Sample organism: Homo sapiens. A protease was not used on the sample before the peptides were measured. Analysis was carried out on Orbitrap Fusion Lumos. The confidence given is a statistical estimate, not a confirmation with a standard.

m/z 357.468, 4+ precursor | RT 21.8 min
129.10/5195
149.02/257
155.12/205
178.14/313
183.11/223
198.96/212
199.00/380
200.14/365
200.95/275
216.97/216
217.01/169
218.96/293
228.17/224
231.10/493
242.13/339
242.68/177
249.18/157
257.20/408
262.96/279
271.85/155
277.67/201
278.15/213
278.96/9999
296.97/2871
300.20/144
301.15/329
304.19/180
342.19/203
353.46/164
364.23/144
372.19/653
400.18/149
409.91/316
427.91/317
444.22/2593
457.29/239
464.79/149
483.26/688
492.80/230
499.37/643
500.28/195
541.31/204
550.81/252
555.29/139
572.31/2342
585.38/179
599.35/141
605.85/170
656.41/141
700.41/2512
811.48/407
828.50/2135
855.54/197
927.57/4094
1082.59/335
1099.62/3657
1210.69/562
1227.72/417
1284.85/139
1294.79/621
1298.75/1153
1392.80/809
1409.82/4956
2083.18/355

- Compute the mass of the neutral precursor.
  First m/z − 1.00728, then × 4: 1425.843 Da.

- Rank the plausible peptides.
    KAKGDVKKKGRPD (very strong, 99%)

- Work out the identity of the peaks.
  231.10 y2; 444.22 y4; 572.31 y5; 700.41 y6; 828.50 y7; 927.57 y8; 1099.62 y10; 1227.72 y11; 409.91 y11+++; 1298.75 y12; 200.14 b2; 500.28 b5; 599.35 b6; 364.23 b7++; 855.54 b8; 555.29 y5-NH3; 278.15 y5-NH3++; 342.19 y6-NH3++; 811.48 y7-NH3; 1082.59 y10-NH3; 541.31 y10-H2O++; 1210.69 y11-NH3; 605.85 y11-NH3++; 183.11 b2-NH3; 483.26 b5-NH3; 242.13 b5-NH3++; 228.17 internal VK; 257.20 internal KK; 301.15 internal KGD; 372.19 internal AKGD

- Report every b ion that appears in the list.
  b2, b5, b6, b7 and b8.

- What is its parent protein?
  RRP12-like protein (RRP12, Q5JTH9), residues 1237 to 1249.